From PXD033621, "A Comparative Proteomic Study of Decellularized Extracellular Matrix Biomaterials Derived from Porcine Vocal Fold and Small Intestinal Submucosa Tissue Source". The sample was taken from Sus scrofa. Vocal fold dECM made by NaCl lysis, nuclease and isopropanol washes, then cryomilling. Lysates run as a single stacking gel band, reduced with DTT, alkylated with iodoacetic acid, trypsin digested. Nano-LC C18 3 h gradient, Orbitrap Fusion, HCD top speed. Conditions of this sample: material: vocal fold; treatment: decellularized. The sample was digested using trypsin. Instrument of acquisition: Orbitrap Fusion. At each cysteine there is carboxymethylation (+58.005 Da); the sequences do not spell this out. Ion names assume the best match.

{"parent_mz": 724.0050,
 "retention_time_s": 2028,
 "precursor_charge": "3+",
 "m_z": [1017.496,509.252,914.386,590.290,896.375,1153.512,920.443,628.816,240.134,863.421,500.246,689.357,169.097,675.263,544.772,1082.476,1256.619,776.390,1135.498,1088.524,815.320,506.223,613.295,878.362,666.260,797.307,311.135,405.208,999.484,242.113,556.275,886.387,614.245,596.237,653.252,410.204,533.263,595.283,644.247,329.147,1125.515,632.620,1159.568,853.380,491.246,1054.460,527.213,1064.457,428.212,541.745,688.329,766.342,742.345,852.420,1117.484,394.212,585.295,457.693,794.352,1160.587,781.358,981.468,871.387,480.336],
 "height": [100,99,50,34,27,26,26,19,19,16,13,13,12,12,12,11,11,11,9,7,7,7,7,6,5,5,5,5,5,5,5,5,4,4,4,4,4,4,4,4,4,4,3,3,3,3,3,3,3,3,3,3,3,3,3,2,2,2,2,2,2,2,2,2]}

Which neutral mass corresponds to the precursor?
Neutral mass: 2168.993 Da; formula: (m/z − 1.00728) × 3.

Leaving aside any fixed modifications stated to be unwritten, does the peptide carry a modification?
The answer is no.

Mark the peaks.
mz,ion
405.208,y5
533.263,y6 +Q
590.290,y7 +G
689.357,y8 +V
776.390,y9 +S
863.421,y10 +S
920.443,y11 +G
1017.496,y12 +P
509.252,y12^2
1088.524,y13 +A
544.772,y13^2
1159.568,y14 +A
1256.619,y15 +P
628.816,y15^2
999.484,y24^2
527.213,b6
614.245,b7 +S
815.320,b10 +GSG
914.386,b11 +V
1082.476,b13 +PA
1153.512,b14 +A
500.246,y12-H2O^2
596.237,b7-H2O
653.252,b8-H2O
797.307,b10-H2O
896.375,b11-H2O
1064.457,b13-H2O
1135.498,b14-H2O
886.387,a11
1125.515,a14
169.097,PA internal
240.134,PAA internal
242.113,PGS internal
329.147,PGSS internal
394.212,PAAPG internal
428.212,PGSSV internal

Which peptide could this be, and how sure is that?
DGEGPASGSGVPAAPGSSVGQGGGSK - firm

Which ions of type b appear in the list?
b6, b7, b10, b11, b13 and b14.